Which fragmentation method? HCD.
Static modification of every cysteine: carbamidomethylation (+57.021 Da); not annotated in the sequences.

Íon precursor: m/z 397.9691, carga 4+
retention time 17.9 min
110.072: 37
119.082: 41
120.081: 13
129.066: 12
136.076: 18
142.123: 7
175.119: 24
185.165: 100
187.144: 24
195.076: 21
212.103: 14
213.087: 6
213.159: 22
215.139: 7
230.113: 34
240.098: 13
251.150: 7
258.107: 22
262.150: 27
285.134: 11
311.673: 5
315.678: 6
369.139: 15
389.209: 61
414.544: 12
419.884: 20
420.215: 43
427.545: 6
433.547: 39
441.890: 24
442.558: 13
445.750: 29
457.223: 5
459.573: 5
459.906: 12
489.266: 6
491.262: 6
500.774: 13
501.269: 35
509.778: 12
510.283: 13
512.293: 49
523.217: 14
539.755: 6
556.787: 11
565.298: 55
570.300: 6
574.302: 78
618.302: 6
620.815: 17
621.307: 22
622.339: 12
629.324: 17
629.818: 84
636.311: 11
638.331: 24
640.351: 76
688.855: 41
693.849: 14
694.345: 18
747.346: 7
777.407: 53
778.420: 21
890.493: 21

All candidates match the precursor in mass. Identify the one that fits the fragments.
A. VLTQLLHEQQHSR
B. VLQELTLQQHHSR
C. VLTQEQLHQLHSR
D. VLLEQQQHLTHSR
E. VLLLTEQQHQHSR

C
Matched ions (b and y): 7 for A, 5 for B, 14 for C, 5 for D and 5 for E.

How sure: confident
Labelled peaks: imm H (110.072) | y1 (175.119) | a2 (185.165) | int. LT-CO (187.144) | int. TQ-H2O (212.103) | b2 (213.159) | int. LT (215.139) | int. TQ (230.113) | int. QE-H2O (240.098) | int. LH (251.150) | int. QE (258.107) | y2 (262.150) | y5-H2O++ (311.673) | y6++ (389.209) | y7++ (445.750) | y11+++ (459.573) | y8-H2O++ (500.774) | y8-NH3++ (501.269) | y8++ (509.778) | y8++ isotope (510.283) | y4 (512.293) | y9-H2O++ (565.298) | y9++ (574.302) | y5-H2O (622.339) | y10-H2O++ (629.324) | y10-NH3++ (629.818) | y10++ (638.331) | y5 (640.351) | y11++ (688.855) | y6 (777.407) | y7 (890.493)